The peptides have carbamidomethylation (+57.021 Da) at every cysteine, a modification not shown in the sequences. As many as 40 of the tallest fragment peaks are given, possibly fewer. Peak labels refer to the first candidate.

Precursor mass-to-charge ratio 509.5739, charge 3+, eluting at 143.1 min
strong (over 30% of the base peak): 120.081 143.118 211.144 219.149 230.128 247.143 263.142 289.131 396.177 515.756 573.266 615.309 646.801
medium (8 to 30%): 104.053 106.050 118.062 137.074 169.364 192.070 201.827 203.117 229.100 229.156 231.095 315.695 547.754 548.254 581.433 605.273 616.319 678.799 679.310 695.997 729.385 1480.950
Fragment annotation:
* 315.695 = y_4 2+
* 547.754 = y_8 2+
* 605.273 = y_9 2+ +D
* 678.799 = y_10 2+ +F
* 515.756 = y_8-CH4SO 2+
* 573.266 = y_9-CH4SO 2+
* 646.801 = y_10-CH4SO 2+
* 143.118 = a_2
* 104.053 = immonium M
* 120.081 = immonium F
* 548.254 = y_8 2+ 13C
Best candidate: GLFDSM(ox)DDWLRR
Probability: 0.90
Modifications: oxidation on M6
Chemical formula: C66H99N19O21S
Calculated mass: 1525.6984 Da
Precursor error: +1.0 ppm
Explained intensity: 40%
Bond coverage: 4 of 11
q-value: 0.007
Protein match: Photosystem II D2 protein (psbD, Q6YXN8)
Protein positions: 14-25

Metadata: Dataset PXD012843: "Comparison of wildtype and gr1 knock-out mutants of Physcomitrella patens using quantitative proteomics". The origin of the sample is Physcomitrium patens. Experimental condition: material: protonema; treatment: low light; mixed genotypes: wild type background (plastid roGFP2 sensor line) and gr1 knockout. Proteins were cut into peptides with trypsin. MS instrument: Q Exactive | fragmentation: HCD.